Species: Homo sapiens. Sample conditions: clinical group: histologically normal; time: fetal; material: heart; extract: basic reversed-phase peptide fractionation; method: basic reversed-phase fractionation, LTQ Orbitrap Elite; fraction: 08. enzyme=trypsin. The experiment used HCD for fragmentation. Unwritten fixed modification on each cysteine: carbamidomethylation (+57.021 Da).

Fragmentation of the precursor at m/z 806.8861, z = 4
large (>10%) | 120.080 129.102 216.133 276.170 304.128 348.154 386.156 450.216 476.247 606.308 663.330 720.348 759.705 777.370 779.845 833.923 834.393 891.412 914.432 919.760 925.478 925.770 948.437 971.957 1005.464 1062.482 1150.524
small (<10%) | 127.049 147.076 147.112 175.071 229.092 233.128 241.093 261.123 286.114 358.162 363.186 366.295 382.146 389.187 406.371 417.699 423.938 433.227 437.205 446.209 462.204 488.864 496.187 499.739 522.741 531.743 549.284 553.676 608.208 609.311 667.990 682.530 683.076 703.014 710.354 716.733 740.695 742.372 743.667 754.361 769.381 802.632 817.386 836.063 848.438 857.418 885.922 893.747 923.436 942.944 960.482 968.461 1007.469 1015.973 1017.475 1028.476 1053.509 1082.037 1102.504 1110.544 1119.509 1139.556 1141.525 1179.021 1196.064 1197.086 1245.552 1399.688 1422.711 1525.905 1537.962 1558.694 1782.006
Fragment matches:
mz,ion
120.08,F immonium
129.10,y1-H2O+
147.08,a2+
147.11,y1+
175.07,b2+
216.13,int. SK
229.09,int. GGGG
233.13,int. PY-CO
261.12,int. PY
276.17,int. FK
304.13,b3-H2O+
348.15,int. PYS
363.19,y3+
389.19,y9++
417.70,y10++
437.21,y11-H2O++
446.21,y11++
450.22,y4+
476.25,int. KPYS
522.74,y14-H2O++
531.74,y14++
549.28,y5+
606.31,y6+
663.33,y7+
710.35,b6+
720.35,y8+
740.70,b24+++
759.71,b25+++
777.37,y9+
779.85,y22++
802.63,precursor-NH3++++
833.92,b15++
834.39,y10+
891.41,y11+
925.48,b8+
925.77,b33+++
948.44,y12+
968.46,y34+++
1005.46,y13+
1017.48,y35+++
1053.51,b22++
1062.48,y14+
1082.04,b23++
1110.54,b24++
1119.51,y15+
1141.53,y29-H2O++
1150.52,y29++
1196.06,b27++
1558.69,y22+
Plausible peptides:
1. SSFKPYSKPGSDKKEPGGGGGGGGGGGGGGGGVSSEK, very strong, 99%
Modifications: none; Molecular formula: C134H210N42O51; Theoretical neutral mass: 3223.5130 Da; Bond coverage: 19 of 36; From protein: Zinc finger protein 503 (ZNF503, Q96F45); Protein's organism: Homo sapiens; Observed mass: 3223.515 Da; Residues the ladder does not order: K4-Y6, S7-K8, P9-E15, P16-G22, S35-E36